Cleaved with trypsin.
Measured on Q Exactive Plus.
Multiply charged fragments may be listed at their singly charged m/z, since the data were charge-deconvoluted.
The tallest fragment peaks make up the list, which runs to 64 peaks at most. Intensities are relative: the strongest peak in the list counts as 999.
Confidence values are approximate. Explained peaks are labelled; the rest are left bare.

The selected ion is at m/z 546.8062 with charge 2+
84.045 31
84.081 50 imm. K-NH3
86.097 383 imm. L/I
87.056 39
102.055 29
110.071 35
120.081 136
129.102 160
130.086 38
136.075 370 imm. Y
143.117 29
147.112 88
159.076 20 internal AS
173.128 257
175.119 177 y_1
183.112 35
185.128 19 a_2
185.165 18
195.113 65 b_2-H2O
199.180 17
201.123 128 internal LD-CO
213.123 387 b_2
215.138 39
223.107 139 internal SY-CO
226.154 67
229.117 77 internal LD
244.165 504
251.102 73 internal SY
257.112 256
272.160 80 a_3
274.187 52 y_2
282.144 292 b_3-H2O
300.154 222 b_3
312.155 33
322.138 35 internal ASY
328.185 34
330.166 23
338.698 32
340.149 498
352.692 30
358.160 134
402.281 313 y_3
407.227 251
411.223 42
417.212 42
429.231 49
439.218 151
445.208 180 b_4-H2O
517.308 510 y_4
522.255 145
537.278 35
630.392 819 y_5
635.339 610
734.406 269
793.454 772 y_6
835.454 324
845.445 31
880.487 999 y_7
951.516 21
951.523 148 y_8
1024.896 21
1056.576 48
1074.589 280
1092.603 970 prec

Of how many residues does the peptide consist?
Its length is 9 residues.

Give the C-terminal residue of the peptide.
Arginine, i.e. R.

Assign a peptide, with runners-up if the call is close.
(fo)-LASYLDKVR, probability 85% / something else, probability 15%

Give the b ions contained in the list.
b2 and b3.